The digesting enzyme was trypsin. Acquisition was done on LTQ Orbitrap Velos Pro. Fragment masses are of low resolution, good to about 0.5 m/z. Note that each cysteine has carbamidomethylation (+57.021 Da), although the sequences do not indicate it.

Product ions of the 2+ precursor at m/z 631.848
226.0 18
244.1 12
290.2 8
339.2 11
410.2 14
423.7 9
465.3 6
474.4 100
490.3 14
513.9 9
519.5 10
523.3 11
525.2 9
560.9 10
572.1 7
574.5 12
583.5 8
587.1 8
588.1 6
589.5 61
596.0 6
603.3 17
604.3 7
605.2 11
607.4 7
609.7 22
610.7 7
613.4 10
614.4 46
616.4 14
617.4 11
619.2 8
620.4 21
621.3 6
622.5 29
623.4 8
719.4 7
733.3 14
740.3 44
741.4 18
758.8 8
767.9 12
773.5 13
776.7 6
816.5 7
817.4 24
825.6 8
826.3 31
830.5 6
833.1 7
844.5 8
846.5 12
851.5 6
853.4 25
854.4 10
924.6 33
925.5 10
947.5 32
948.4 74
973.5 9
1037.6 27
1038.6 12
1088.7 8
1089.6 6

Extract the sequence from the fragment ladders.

The precursor, m/z 631.848 with charge state 2+, has neutral mass 1261.681 Da.

y series, reading in from the C-terminus, initial value water plus a proton (19.018):
y2 290.2: +271.2 = a mass that would fit D + R
y4 490.3: +200.1 = a mass that would fit A + E, or L/I + S, or T + V
y5 603.3: +113.0 = L/I
y6 740.3: +137.0 = H
y7 853.4: +113.1 = L/I
y8 924.6: +71.2 = A
y9 1037.6: +113.0 = L/I
From: last y ion; to: whole peptide (MH+); difference: 225.1 = a mass that would fit K/Q + P

b series from the N-terminal end, starting value H+ (1.007):
b2 226.0: +225.0 = a mass that would fit K/Q + P
b3 339.2: +113.2 = L/I
b4 410.2: +71.0 = A
b5 523.3: +113.1 = L/I
b7 773.5: +250.2 = a mass that would fit H + L/I, or S + Y
b8 844.5: +71.0 = A
b9 973.5: +129.0 = E
b10 1088.7: +115.2 = D
Beyond the last b ion, up to the whole peptide (MH+, less water): 156.0 = R

Partial sequence: [225.0]LALHLAEDR. Each L may be isoleucine.

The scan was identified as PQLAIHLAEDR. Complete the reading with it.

Gap 225.0 -> PQ (225.111)
Peptide mass: 1261.678 Da (calculated).

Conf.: 0.99
Fragment matches:
y(2): 290.2
y(4): 490.3
y(5): 603.3
y(6): 740.3
y(7): 853.4
y(8): 924.6
y(9): 1037.6
y(9)²⁺: 519.5
y(10)²⁺: 583.5
b(2): 226.0
b(3): 339.2
b(4): 410.2
b(5): 523.3
b(7): 773.5
b(8): 844.5
b(9): 973.5
b(10): 1088.7
a(8): 816.5
y(5) isotope: 604.3
y(6) isotope: 741.4
y(7) isotope: 854.4
y(8) isotope: 925.5
y(9) isotope: 1038.6
b(10) isotope: 1089.6